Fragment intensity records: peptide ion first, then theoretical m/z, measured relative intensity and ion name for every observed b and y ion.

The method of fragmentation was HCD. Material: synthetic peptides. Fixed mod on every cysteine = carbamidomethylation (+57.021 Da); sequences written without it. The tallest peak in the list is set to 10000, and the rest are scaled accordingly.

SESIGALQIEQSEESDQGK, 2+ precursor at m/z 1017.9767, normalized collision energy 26
> 147.113 416 [y1]
> 204.134 2083 [y2]
> 217.082 1176 [b2]
> 304.114 3149 [b3]
> 332.193 1593 [y3]
> 417.198 797 [b4]
> 447.220 1499 [y4]
> 474.219 837 [b5]
> 534.252 3120 [y5]
> 545.257 3032 [b6]
> 658.341 2947 [b7]
> 663.294 2289 [y6]
> 689.310 376 [y12²⁺]
> 745.852 438 [y13²⁺]
> 786.399 3120 [b8]
> 792.337 1821 [y7]
> 809.881 1263 [y15²⁺]
> 866.423 2671 [y16²⁺]
> 879.369 4883 [y8]
> 899.483 3354 [b9]
> 909.939 2800 [y17²⁺]
> 1007.428 3823 [y9]
> 1028.526 1205 [b10]
> 1136.470 10000 [y10]
> 1156.584 898 [b11]
> 1243.616 353 [b12]
> 1249.554 7051 [y11]
> 1372.659 355 [b13]
> 1377.613 5532 [y12]
> 1490.697 3259 [y13]
> 1501.702 180 [b14]
> 1561.734 869 [y14]
> 1618.755 2247 [y15]

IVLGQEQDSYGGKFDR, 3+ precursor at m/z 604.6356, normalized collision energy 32
> 175.119 2542 [y1]
> 213.160 8047 [b2]
> 290.146 688 [y2]
> 326.244 421 [b3]
> 340.180 282 [y6²⁺]
> 383.265 72 [b4]
> 421.711 495 [y7²⁺]
> 437.214 1865 [y3]
> 465.227 1012 [y8²⁺]
> 522.741 1019 [y9²⁺]
> 565.309 558 [y4]
> 586.770 1636 [y10²⁺]
> 622.331 1196 [y5]
> 651.291 2700 [y11²⁺]
> 679.352 5269 [y6]
> 715.321 1083 [y12²⁺]
> 743.831 9688 [y13²⁺]
> 800.374 10000 [y14²⁺]
> 842.416 2377 [y7]
> 849.908 1159 [y15²⁺]
> 929.448 4241 [y8]
> 1044.474 3975 [y9]
> 1172.533 2639 [y10]
> 1301.576 2212 [y11]
> 1486.656 223 [y13]

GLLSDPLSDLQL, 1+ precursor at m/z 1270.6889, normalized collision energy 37
> 132.102 436 [y1]
> 171.113 9556 [b2]
> 260.160 3691 [y2]
> 284.197 10000 [b3]
> 371.229 4521 [b4]
> 373.245 852 [y3]
> 486.256 4429 [b5]
> 583.309 6055 [b6]
> 696.393 4539 [b7]
> 785.440 2639 [y7]
> 898.452 1373 [b9]

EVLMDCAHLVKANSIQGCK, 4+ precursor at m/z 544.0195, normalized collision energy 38
> 147.113 6313 [y1]
> 229.118 4072 [b2]
> 307.143 5391 [y2]
> 364.165 10000 [y3]
> 452.247 747 [y12³⁺]
> 475.926 611 [y13³⁺]
> 492.223 6943 [y4]
> 503.261 3428 [y9²⁺]
> 529.269 1267 [y14³⁺]
> 552.795 1416 [y10²⁺]
> 567.612 3691 [y15³⁺]
> 605.308 3601 [y5]
> 609.337 1473 [y11²⁺]
> 611.292 2822 [y16³⁺]
> 648.987 476 [y17³⁺]
> 677.867 4077 [y12²⁺]
> 692.340 6221 [y6]
> 713.385 2344 [y13²⁺]
> 793.401 2034 [y14²⁺]
> 806.383 5024 [y7]
> 850.914 4641 [y15²⁺]
> 877.420 8374 [y8]
> 916.434 2240 [y16²⁺]
> 1005.515 5913 [y9]
> 1104.583 4695 [y10]
> 1217.667 1390 [y11]

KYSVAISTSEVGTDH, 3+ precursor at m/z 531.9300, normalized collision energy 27
> 156.077 10000 [y1]
> 264.624 1119 [y5²⁺]
> 271.104 1144 [y2]
> 292.166 533 [b2]
> 329.146 385 [y6²⁺]
> 331.697 410 [b6²⁺]
> 372.151 592 [y3]
> 375.213 749 [b7²⁺]
> 379.198 500 [b3]
> 429.173 8550 [y4]
> 478.266 1060 [b4]
> 528.241 6240 [y5]
> 549.303 4836 [b5]
> 657.284 3010 [y6]
> 662.387 4856 [b6]
> 744.316 4172 [y7]
> 749.419 1328 [b7]
> 845.364 1191 [y8]
> 850.467 1232 [b8]
> 932.396 1416 [y9]
> 937.499 514 [b9]
> 1066.542 2247 [b10]

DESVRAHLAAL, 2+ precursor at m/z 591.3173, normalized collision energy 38
> 132.102 1400 [y1]
> 203.139 1273 [y2]
> 245.077 1515 [b2]
> 274.176 144 [y3]
> 294.143 80 [b5²⁺]
> 329.661 50 [b6²⁺]
> 332.109 386 [b3]
> 398.191 8804 [b7²⁺]
> 431.177 43 [b4]
> 454.733 3406 [b8²⁺]
> 490.251 1962 [b9²⁺]
> 524.319 355 [y5]
> 525.770 362 [b10²⁺]
> 587.278 1042 [b5]
> 658.315 2401 [b6]
> 751.457 175 [y7]
> 795.374 10000 [b7]
> 850.526 117 [y8]
> 908.458 589 [b8]
> 937.558 528 [y9]
> 979.496 388 [b9]
> 1050.533 143 [b10]

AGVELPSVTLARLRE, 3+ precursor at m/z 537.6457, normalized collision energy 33
> 129.066 195 [b2]
> 148.060 10 [y1]
> 228.134 702 [b3]
> 304.162 24 [y2]
> 357.177 602 [b4]
> 379.238 26 [y6²⁺]
> 417.246 56 [y3]
> 429.761 59 [y7²⁺]
> 470.261 105 [b5]
> 479.296 78 [y8²⁺]
> 522.812 334 [y9²⁺]
> 567.314 6 [b6]
> 571.338 10000 [y10²⁺]
> 573.347 14 [y4]
> 627.880 3701 [y11²⁺]
> 644.384 20 [y5]
> 692.401 4749 [y12²⁺]
> 741.936 393 [y13²⁺]
> 757.468 17 [y6]
> 770.446 580 [y14²⁺]
> 858.516 27 [y7]
> 957.584 9 [y8]
> 1044.616 19 [y9]
> 1141.669 35 [y10]

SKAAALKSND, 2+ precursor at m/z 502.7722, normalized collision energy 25
> 134.045 406 [y1]
> 216.134 7046 [b2]
> 248.088 344 [y2]
> 287.171 1945 [b3]
> 335.120 559 [y3]
> 358.208 1335 [b4]
> 379.232 91 [b8²⁺]
> 429.246 876 [b5]
> 436.253 1187 [b9²⁺]
> 459.256 1320 [y9²⁺]
> 463.215 1744 [y4]
> 542.330 1306 [b6]
> 576.299 1743 [y5]
> 647.336 2512 [y6]
> 670.425 476 [b7]
> 718.373 3904 [y7]
> 757.457 462 [b8]
> 789.410 10000 [y8]
> 871.500 92 [b9]

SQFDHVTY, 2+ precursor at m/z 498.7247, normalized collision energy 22
> 182.081 4565 [y1]
> 216.098 6846 [b2]
> 283.129 2388 [y2]
> 357.664 329 [b6²⁺]
> 363.166 364 [b3]
> 382.197 100 [y3]
> 391.179 188 [y6²⁺]
> 408.188 1913 [b7²⁺]
> 455.209 626 [y7²⁺]
> 519.256 382 [y4]
> 615.252 606 [b5]
> 634.283 1055 [y5]
> 714.321 2129 [b6]
> 781.352 10000 [y6]
> 815.368 5264 [b7]

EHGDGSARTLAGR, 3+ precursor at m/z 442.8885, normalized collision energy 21
> 267.109 1881 [b2]
> 303.178 71 [y3]
> 324.130 71 [b3]
> 372.727 65 [y7²⁺]
> 439.157 181 [b4]
> 444.754 1521 [y9²⁺]
> 502.268 629 [y10²⁺]
> 517.309 118 [y5]
> 530.778 10000 [y11²⁺]
> 576.773 47 [b12²⁺]
> 599.308 39 [y12²⁺]

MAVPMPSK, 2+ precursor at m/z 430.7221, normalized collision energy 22
> 147.113 176 [y1]
> 203.085 5801 [b2]
> 234.145 30 [y2]
> 280.149 574 [y5²⁺]
> 302.153 2742 [b3]
> 329.683 1121 [y6²⁺]
> 331.198 1868 [y3]
> 462.238 262 [y4]
> 530.247 50 [b5]
> 559.291 10000 [y5]
> 658.359 2847 [y6]
> 729.396 2257 [y7]